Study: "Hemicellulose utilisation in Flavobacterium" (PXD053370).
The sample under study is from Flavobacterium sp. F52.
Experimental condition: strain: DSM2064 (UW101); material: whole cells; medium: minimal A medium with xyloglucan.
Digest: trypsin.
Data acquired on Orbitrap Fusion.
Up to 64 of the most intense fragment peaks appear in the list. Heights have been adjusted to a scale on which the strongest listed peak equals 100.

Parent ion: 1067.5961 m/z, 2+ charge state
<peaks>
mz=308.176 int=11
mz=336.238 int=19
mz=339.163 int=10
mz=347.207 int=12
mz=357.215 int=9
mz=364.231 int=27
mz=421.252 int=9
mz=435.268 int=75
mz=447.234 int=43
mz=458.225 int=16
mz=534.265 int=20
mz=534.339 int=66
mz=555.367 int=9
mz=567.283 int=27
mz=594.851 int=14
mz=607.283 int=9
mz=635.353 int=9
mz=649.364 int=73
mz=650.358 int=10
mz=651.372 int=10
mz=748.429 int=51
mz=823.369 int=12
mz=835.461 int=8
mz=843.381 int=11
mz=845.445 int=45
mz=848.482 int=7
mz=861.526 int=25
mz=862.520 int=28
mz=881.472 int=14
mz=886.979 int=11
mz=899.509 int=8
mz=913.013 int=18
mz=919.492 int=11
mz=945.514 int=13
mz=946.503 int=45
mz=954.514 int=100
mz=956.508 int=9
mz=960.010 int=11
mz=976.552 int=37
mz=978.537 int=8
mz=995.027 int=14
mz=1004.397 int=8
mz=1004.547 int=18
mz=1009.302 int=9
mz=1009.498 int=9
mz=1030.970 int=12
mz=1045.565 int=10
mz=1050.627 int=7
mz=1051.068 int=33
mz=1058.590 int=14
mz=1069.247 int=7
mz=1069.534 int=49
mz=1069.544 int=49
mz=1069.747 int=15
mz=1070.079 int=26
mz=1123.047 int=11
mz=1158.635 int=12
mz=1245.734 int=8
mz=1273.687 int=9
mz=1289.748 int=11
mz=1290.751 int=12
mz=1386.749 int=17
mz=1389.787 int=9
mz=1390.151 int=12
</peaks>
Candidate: LIHAVDVIDIVTPTLSHYK (99%)
Mods: none
Formula: C99H160N24O28
Bond coverage: 14 of 18
Observed mass: 2133.178 Da
Fragment assignments: 336.238: a3; 364.231: b3; 421.252: internal IHAV; 435.268: b4; 447.234: y3; 534.265: y4; 534.339: b5; 594.851: b11++; 649.364: b6; 748.429: b7; 845.445: y7; 861.526: b8; 913.013: b17++; 945.514: y17-H2O++; 946.503: y8; 954.514: y17++; 976.552: b9; 1045.565: y9; 1058.590: precursor-H2O++; 1158.635: y10; 1273.687: y11; 1289.748: b12; 1290.751: b12 iso1; 1386.749: y12